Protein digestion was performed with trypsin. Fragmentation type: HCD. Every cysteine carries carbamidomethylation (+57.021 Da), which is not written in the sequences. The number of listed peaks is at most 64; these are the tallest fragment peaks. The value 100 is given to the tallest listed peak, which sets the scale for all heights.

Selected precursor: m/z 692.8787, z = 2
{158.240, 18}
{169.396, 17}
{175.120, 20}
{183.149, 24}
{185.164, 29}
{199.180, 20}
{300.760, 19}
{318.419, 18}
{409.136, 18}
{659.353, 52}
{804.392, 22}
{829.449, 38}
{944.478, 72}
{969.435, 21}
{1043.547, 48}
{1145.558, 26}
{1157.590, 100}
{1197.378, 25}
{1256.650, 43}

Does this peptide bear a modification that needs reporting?
Negative.

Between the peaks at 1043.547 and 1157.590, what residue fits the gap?
The interval measures 114.043 and matches asparagine (N), residue mass 114.043.

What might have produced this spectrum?
KVNVDAVGGEALGR - 99%

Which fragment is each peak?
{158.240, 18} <unassigned>
{169.396, 17} <unassigned>
{175.120, 20} <y1>
{183.149, 24} <unassigned>
{185.164, 29} <unassigned>
{199.180, 20} <unassigned>
{300.760, 19} <unassigned>
{318.419, 18} <unassigned>
{409.136, 18} <unassigned>
{659.353, 52} <y7>
{804.392, 22} <unassigned>
{829.449, 38} <y9>
{944.478, 72} <y10>
{969.435, 21} <unassigned>
{1043.547, 48} <y11>
{1145.558, 26} <unassigned>
{1157.590, 100} <y12>
{1197.378, 25} <unassigned>
{1256.650, 43} <y13>

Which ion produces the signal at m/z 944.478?
The peak at m/z 944.478 is assigned to y10, which represents the last 10 residues (DAVGGEALGR), charge 1+.

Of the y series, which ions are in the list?
y1, y7, y9, y10, y11, y12 and y13.